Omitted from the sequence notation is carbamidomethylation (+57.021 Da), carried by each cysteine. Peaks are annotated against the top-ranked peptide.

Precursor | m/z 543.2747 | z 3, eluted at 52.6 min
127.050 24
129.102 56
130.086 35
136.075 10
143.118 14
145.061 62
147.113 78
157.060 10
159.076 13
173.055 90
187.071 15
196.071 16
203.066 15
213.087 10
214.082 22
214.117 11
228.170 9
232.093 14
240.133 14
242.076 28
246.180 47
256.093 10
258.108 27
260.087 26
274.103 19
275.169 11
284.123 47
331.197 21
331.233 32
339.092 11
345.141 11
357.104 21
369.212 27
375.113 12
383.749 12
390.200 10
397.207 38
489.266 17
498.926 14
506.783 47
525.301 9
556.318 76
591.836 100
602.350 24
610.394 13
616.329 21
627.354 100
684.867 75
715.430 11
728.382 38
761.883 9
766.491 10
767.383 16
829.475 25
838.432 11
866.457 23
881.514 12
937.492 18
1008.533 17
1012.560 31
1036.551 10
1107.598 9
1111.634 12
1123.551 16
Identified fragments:
* 147.11 = y1
* 246.18 = y2
* 610.39 = y6
* 766.49 = y7
* 383.75 = y7++
* 881.51 = y8
* 1012.56 = y9
* 506.78 = y9++
* 1111.63 = y10
* 556.32 = y10++
* 591.84 = y11++
* 627.35 = y12++
* 684.87 = y13++
* 728.38 = y14++
* 173.06 = b2
* 260.09 = b3
* 375.11 = b4
* 129.10 = y1-H2O
* 130.09 = y1-NH3
* 228.17 = y2-H2O
* 242.08 = b3-H2O
* 357.10 = b4-H2O
* 145.06 = a2
* 232.09 = a3
* 159.08 = int DA-CO
* 187.07 = int DA
* 203.07 = int SD
* 256.09 = int SDA-H2O
* 258.11 = int DAA
* 274.10 = int SDA
* 345.14 = int SDAA
Candidate: DGSDAAVMDRPPAVVK, 99%
Modifications: none; Precursor mass error: -0.8 ppm; Explained intensity: 66%; Bond coverage: 11 of 15; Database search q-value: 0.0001; From protein: Uncharacterized protein (AXG93_1130s1460, A0A176VHK2); Protein positions: 86-101; Measured neutral mass: 1626.802 Da; Order not fixed by the main ion series: D1-G2, P11-V14

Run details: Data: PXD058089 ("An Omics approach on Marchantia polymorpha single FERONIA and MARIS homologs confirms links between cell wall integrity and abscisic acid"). The sample originates from Marchantia polymorpha. Conditions of this sample: run type: fraction series; material: thallus with rhizoids; pooled conditions: Tak-1, Tak-2, Mpfer-1, Mpmri-1; extract: strong cation exchange fractionation; fraction: SCX fraction 5. Protease: trypsin. Fragment spectra were generated by HCD and measured on Q Exactive Plus.